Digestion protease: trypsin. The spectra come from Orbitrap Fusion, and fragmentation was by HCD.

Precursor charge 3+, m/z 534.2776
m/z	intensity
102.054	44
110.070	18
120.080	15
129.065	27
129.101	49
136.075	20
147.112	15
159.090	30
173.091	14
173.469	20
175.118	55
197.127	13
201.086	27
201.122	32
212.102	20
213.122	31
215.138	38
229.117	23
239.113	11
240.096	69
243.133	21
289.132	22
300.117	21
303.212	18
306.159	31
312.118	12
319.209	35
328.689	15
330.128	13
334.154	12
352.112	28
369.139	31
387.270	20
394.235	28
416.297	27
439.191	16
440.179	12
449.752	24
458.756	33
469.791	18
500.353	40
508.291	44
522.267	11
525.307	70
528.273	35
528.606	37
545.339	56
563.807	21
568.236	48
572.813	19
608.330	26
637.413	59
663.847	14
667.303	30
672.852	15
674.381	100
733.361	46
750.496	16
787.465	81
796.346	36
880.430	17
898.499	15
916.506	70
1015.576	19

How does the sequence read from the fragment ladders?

For the precursor at m/z 534.2776 in charge state 3+, the neutral mass is 1599.811 Da.

y ladder, read from the C-terminal end, beginning with water plus a proton (19.018):
y1 175.118: +156.100 = R
y2 303.212: +128.094 = K
y3 416.297: +113.085 = L/I
y4 545.339: +129.042 = E
y5 674.381: +129.042 = E
y6 787.465: +113.084 = L/I
y7 916.506: +129.041 = E
y8 1015.576: +99.070 = V
The gap from the last y ion to the whole peptide (MH+) is 585.24, which corresponds to a gap, not read here

Together the steps give [585.24 Da]VELEELKR, with each open stretch written as its mass. Any L could be I.

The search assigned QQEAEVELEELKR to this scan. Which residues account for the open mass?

585.24 = QQEAE (calculated 585.239)
Its calculated mass is 1599.810 Da, and the precursor gives 1599.811.

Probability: 99%
Peak assignments: 175.118 is y1, 303.212 is y2, 416.297 is y3, 545.339 is y4, 674.381 is y5, 787.465 is y6, 394.235 is y6(2+), 916.506 is y7, 458.756 is y7(2+), 1015.576 is y8, 508.291 is y8(2+), 572.813 is y9(2+), 608.330 is y10(2+), 672.852 is y11(2+), 328.689 is y5-H2O(2+), 898.499 is y7-H2O, 449.752 is y7-H2O(2+), 563.807 is y9-H2O(2+), 663.847 is y11-H2O(2+), 239.113 is b2-H2O, 240.096 is b2-NH3, 369.139 is b3-NH3, 439.191 is b4-H2O, 440.179 is b4-NH3, 568.236 is b5-H2O, 667.303 is b6-H2O, 796.346 is b7-H2O, 528.273 is prec-H2O(3+), 173.091 is EA-CO internal, 201.086 is EA internal, 201.122 is EV-CO internal, 215.138 is EL-CO internal, 229.117 is EV internal, 243.133 is EL internal, 312.118 is EAE-H2O internal, 330.128 is EAE internal, 102.054 is Imm-E, 528.606 is prec-H2O(3+) 13C